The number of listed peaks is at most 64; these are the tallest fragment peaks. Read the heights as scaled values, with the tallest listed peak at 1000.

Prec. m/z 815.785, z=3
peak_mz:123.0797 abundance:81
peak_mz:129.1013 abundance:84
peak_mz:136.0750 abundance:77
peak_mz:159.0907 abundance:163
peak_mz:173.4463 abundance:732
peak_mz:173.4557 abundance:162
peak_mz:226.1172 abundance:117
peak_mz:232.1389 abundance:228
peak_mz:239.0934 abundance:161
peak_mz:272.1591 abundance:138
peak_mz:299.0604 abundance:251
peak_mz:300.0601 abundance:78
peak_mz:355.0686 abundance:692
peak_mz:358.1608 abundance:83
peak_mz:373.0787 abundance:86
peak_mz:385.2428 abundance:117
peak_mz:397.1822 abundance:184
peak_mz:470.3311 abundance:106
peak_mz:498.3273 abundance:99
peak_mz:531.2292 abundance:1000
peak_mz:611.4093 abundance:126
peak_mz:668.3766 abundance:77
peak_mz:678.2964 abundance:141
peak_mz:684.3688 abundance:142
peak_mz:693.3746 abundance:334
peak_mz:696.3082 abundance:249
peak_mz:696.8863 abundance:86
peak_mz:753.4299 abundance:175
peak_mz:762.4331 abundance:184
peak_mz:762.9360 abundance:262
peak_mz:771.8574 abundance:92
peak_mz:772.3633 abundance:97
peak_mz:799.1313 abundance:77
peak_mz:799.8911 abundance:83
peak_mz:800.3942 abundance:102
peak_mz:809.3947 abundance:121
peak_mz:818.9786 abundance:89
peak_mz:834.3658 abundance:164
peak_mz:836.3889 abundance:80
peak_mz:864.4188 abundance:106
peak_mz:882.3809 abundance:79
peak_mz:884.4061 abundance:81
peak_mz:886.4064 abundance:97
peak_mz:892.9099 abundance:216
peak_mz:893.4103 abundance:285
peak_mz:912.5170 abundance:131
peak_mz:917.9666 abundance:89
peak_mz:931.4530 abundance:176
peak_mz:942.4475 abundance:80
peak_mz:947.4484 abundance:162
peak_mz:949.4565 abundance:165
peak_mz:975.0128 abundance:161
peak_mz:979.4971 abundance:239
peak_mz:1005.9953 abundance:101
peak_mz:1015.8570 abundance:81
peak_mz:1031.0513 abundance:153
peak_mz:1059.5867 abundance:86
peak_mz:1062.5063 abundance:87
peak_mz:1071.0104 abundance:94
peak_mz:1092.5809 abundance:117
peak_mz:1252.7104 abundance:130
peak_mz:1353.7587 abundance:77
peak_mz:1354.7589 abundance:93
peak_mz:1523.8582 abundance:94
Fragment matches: 159.09: imm. W; 232.14: y2; 272.16: b3; 385.24: b4; 470.33: a5; 498.33: b5; 531.23: y4-18; 611.41: b6; 668.38: b13-18^2; 678.30: y5-18; 696.31: y5; 753.43: b15-18^2; 762.43: b15^2; 762.94: b15^2 13C; 809.39: y6; 818.98: b16^2; 917.97: y16^2; 979.50: y8; 1031.05: y18^2; 1092.58: y9; 1252.71: b12; 1353.76: b13; 1354.76: b13 13C; 1523.86: b15
Proposed sequence: TGLLLLSDPDKVTIGLLFW[+15.9949]DGR
Assignment confidence: 0.70

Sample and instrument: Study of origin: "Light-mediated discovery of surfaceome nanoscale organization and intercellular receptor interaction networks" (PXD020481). Thiorhodamine-coupled holo-transferrin in D2O PBS ± 5 mM biocytin-hydrazide, illuminated at 590 nm for 15 min or kept dark; trypsin digest, C18 cleanup; nanoLC C18 reversed phase, Orbitrap DDA, HCD; open modification search. Conditions of this sample: organism: Homo sapiens; material: purified holo-transferrin coupled to thiorhodamine singlet oxygen generator; biocytin-hydrazide: 5 mM; method: nanoLC reversed phase C18, Orbitrap Fusion Lumos, data-dependent acquisition. Cleavage enzyme: trypsin. Peptides were fragmented with HCD.